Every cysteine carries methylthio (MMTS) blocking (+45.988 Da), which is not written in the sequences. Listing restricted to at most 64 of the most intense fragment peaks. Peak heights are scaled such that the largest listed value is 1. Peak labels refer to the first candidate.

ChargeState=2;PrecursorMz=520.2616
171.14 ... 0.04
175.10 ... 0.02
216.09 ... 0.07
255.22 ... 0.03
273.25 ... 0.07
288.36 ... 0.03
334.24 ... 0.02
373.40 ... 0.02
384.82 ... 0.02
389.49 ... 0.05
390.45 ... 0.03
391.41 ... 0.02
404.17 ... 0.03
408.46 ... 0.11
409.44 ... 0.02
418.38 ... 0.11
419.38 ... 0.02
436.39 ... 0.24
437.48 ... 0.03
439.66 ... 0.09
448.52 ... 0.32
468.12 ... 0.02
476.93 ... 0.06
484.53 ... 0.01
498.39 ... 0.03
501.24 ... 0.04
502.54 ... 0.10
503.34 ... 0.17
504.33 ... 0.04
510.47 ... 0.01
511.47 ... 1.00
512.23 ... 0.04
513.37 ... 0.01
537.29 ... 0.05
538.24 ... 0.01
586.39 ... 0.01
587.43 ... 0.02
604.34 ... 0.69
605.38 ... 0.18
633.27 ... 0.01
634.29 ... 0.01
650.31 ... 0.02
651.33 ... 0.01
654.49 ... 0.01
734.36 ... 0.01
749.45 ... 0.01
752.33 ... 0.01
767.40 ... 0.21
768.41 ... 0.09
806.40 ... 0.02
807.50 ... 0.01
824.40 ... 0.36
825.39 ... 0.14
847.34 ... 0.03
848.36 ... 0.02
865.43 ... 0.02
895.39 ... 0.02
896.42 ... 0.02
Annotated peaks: 175.10 = y(1) | 216.09 = b(3) | 255.22 = b(4)-H2O | 273.25 = b(4) | 288.36 = y(2) | 436.39 = b(5) | 437.48 = b(5) iso1 | 448.52 = y(8)++ | 476.93 = y(9)++ | 503.34 = y(4) | 504.33 = y(4) iso1 | 511.47 = parent-H2O++ | 537.29 = b(6) | 538.24 = b(6) iso1 | 604.34 = y(5) | 605.38 = y(5) iso1 | 767.40 = y(6) | 768.41 = y(6) iso1 | 806.40 = y(7)-H2O | 824.40 = y(7) | 825.39 = y(7) iso1 | 847.34 = b(9)-H2O | 895.39 = y(8) | 896.42 = y(8) iso1
Interpretation: SGAGYTNTLR 0.99
Mods: none
Formula: C43H70N14O16
Precursor mass error: -0.7 ppm
Intensity explained: 79%
Bond coverage: 8 of 9
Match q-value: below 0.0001
Observed mass: 1038.509 Da

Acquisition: The sample was prepared from Bemisia tabaci. Enzymatic digestion was performed using trypsin. Instrument: LTQ Orbitrap Velos. Fragment tolerance: 0.5 m/z.